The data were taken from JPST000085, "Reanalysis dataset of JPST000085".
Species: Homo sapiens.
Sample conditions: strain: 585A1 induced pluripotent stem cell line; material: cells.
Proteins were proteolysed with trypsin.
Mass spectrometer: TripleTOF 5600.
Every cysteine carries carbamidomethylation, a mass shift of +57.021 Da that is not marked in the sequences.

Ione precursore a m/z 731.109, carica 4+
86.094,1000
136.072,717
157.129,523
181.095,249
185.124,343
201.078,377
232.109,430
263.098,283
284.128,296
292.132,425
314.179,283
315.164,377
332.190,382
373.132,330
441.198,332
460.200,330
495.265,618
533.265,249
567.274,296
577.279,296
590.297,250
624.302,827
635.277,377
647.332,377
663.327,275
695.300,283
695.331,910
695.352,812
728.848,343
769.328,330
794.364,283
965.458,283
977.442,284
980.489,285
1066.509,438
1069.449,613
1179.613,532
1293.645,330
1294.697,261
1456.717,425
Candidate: ALESAVQHETLNYIGLLDCVAEYQGK 0.90
Elemental formula: C128H201N33O43S; Monoisotopic mass: 2920.4277 Da; Share of listed intensity explained: 54%; Bond coverage: 11 of 25; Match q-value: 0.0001; Protein: Mitochondrial genome maintenance exonuclease 1 (MGME1, Q9BQP7); Location: 221-246
Fragment annotation: 86.094 (immonium L/I), 136.072 (immonium Y), 185.124 (b2+), 314.179 (y3-H2O+), 315.164 (y3-NH3+), 332.190 (y3+), 495.265 (y4+), 590.297 (b11++), 624.302 (y5+), 647.332 (b12++), 695.331 (y6+), 728.848 (b13++), 965.458 (b9+), 1066.509 (b10+), 1069.449 (y9+), 1179.613 (b11+), 1293.645 (b12+), 1456.717 (b13+)